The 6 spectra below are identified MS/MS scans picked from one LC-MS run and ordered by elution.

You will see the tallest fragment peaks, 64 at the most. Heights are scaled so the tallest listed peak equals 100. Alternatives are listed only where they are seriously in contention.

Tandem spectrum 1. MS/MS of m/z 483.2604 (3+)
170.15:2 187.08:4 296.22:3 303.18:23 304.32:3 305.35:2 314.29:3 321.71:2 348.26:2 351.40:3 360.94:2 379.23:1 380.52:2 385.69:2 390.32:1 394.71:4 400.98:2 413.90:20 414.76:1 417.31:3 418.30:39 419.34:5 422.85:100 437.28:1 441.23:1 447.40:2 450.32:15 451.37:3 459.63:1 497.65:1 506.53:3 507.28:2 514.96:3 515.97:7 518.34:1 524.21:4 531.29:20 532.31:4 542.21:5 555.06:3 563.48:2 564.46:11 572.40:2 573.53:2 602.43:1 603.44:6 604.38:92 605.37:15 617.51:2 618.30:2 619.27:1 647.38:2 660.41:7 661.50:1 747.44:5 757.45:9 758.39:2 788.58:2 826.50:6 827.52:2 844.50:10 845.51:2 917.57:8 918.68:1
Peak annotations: 303.18 y2 +QR, 418.30 y3 +D, 531.29 y4 +I, 660.41 y5 +E, 747.44 y6 +S, 844.50 y7 +P, 422.85 y7^2+, 604.38 b3 +(itraq8)-LGE, 394.71 b5^2+ +PS, 917.57 b6 +E, 826.50 y7-H2O, 413.90 y7-H2O^2+, 450.32 b6-H2O^2+, 564.46 b8-H2O^2+, 419.34 y3 13C, 532.31 y4 13C, 605.37 b3 13C, 661.50 y5 13C, 827.52 y7-H2O 13C, 845.51 y7 13C, 918.68 b6 13C
Peptide call: (itraq8)-LGEPSEIDQR
Est. probability: 99%

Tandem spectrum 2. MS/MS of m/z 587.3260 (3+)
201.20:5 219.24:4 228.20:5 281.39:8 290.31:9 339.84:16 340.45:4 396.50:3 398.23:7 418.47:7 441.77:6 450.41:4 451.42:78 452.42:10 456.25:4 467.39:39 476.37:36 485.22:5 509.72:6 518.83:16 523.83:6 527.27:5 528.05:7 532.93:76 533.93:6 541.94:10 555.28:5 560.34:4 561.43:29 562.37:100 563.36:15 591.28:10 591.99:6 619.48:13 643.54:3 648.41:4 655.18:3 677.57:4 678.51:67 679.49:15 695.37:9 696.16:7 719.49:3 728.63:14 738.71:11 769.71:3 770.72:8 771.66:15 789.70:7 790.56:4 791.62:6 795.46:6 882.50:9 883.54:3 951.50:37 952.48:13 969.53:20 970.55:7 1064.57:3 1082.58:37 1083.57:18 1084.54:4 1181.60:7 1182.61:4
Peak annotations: 451.42 y1 +K(itraq8), 290.31 y2^2+ +Q, 678.51 y3 +V, 339.84 y3^2+, 791.62 y4 +I, 396.50 y4^2+, 418.47 b1 +(itraq8)-L, 648.41 b3 +DD, 795.46 b4 +M(ox), 882.50 b5 +S, 441.77 b5^2+, 969.53 b6 +S, 485.22 b6^2+, 1082.58 b7 +I, 541.94 b7^2+, 1181.60 b8 +V, 591.28 b8^2+, 561.43 y2-H2O, 562.37 y2-NH3, 951.50 b6-H2O, 476.37 b6-H2O^2+, 1064.57 b7-H2O, 532.93 b7-H2O^2+, 452.42 y1 13C, 563.36 y2-NH3 13C, 679.49 y3 13C, 883.54 b5 13C, 952.48 b6-H2O 13C, 970.55 b6 13C, 1083.57 b7 13C, 1182.61 b8 13C
Peptide call: (itraq8)-LDDM(ox)SSIVQK(itraq8)
Est. probability: 99%

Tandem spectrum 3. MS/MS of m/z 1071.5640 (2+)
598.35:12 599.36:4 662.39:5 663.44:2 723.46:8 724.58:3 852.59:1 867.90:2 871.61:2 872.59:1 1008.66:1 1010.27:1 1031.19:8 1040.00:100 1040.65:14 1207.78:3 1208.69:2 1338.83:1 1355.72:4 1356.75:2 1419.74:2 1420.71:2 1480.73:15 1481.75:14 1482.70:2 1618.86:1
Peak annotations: 662.39 y6, 1419.74 y13, 723.46 b3 +(itraq8)-RFD, 1207.78 b7, 1480.73 b10 +ASD, 663.44 y6 13C, 724.58 b3 13C, 1208.69 b7 13C, 1481.75 b10 13C
Peptide call: (itraq8)-RFDEILEASDGIM(ox)VAR
Est. probability: 90%

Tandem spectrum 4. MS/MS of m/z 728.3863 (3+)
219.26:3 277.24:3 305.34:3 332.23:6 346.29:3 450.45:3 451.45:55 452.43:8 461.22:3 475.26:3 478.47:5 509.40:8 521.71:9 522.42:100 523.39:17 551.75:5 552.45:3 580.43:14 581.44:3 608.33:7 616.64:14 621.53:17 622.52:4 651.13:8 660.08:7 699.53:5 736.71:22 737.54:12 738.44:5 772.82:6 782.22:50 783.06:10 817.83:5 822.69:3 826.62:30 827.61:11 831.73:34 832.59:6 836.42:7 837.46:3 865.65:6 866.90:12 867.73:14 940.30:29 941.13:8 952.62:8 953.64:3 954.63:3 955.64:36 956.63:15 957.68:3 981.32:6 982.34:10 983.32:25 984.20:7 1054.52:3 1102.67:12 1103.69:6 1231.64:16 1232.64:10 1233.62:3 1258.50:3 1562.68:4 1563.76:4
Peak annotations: 451.45 y1 +K(itraq8), 522.42 y2 +A, 621.53 y3 +V, 736.71 y4 +D, 865.65 y5 +E, 952.62 y6 +S, 509.40 b2 +(itraq8)-GF, 580.43 b3 +A, 826.62 b5 +FV, 955.64 b6 +E, 1102.67 b7 +F, 1231.64 b8 +E, 616.64 b8^2+, 660.08 b9^2+ +S, 1562.68 b11 +ED, 782.22 b11^2+, 831.73 b12^2+ +V, 866.90 b13^2+ +A, 822.69 b12-H2O^2+, 552.45 a3, 699.53 a4, 452.43 y1 13C, 523.39 y2 13C, 581.44 b3 13C, 622.52 y3 13C, 737.54 y4 13C, 827.61 b5 13C, 953.64 y6 13C, 956.63 b6 13C, 1103.69 b7 13C, 1232.64 b8 13C, 1563.76 b11 13C
Peptide call: (itraq8)-GFAFVEFESEDVAK(itraq8)
Est. probability: 99%

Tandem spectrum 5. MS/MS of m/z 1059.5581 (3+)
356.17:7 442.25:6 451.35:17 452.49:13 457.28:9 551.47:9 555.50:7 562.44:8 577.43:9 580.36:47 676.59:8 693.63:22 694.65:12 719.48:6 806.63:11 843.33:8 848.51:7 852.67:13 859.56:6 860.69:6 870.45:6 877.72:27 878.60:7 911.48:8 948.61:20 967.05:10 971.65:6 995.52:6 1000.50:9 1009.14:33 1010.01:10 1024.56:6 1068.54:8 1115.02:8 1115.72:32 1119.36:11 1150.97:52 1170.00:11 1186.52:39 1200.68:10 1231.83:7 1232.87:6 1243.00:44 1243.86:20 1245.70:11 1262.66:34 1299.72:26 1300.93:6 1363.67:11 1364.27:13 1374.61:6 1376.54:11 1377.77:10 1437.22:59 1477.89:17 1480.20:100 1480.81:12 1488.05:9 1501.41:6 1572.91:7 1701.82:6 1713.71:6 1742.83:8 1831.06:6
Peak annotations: 451.35 y1 +K(itraq8), 580.36 y2 +E, 693.63 y3 +L, 806.63 y4 +L, 877.72 y5 +A, 948.61 y6 +A, 1231.83 y9 +AVI, 852.67 y13^2+, 551.47 b2 +(itraq8)-M(ox)V, 1262.66 b8, 1376.54 b9 +N, 1572.91 b11 +PV, 1701.82 b12 +E, 1009.14 b15^2+ +DEA, 1115.02 b17^2+ +VI, 1150.97 b18^2+ +A, 1186.52 b19^2+ +A, 1243.00 b20^2+ +L, 562.44 y2-H2O, 676.59 y3-NH3, 859.56 y5-H2O, 860.69 y5-NH3, 1363.67 b22^2+ or y22^2+, 694.65 y3 13C, 878.60 y5 13C, 1232.87 y9 13C
Peptide call: (itraq8)-M(ox)VYSTC(cam)SLNPVEDEAVIAALLEK(itraq8)
Est. probability: 99%

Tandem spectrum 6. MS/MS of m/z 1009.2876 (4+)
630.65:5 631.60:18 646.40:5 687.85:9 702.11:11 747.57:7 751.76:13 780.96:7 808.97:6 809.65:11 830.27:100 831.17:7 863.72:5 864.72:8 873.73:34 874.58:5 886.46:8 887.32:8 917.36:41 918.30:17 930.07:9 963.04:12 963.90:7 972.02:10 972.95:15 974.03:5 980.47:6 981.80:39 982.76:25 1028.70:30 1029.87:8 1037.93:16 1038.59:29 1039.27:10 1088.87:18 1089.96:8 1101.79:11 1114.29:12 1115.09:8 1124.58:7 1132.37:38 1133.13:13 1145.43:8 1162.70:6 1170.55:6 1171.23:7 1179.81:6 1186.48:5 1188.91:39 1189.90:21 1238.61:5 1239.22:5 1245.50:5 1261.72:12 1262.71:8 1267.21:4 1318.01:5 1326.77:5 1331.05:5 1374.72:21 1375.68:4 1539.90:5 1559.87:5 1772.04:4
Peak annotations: 702.11 y13^2+, 751.76 y14^2+ +V, 808.97 y15^2+ +D, 873.73 y16^2+ +E, 917.36 y17^2+ +S, 981.80 y18^2+ +E, 1037.93 y19^2+ +L, 1088.87 y20^2+ +T, 1132.37 y21^2+ +S, 1188.91 y22^2+ +L, 646.40 b3 +(itraq8)-EVL, 747.57 b4 +T, 1162.70 b8, 1261.72 b9 +V, 631.60 b9^2+, 1374.72 b10 +I, 687.85 b10^2+, 1559.87 b12 +GQ, 830.27 b13^2+ +V, 1772.04 b14 +L, 930.07 b15^2+ +S, 1101.79 b18^2+ +TLE, 1267.21 b21^2+ +SED, 972.95 y18-NH3^2+ or y18-H2O^2+, 1145.43 b19^2+ or b8-NH3, 1262.71 b9 13C, 1375.68 b10 13C
Peptide call: (itraq8)-EVLTGNDEVIGQVLSTLESEDVPYTAALTAVRPSR
Est. probability: 99%

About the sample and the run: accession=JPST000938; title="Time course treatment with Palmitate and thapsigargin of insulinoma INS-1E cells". The material is from Rattus rattus. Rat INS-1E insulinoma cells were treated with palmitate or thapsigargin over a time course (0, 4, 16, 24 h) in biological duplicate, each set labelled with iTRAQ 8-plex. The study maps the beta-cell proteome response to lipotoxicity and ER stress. Sample conditions: material: INS-1E insulinoma cells; strain: INS-1E. enzyme=trypsin. Measured on LTQ Orbitrap Velos (CID). Fragment tolerance: 0.5 m/z.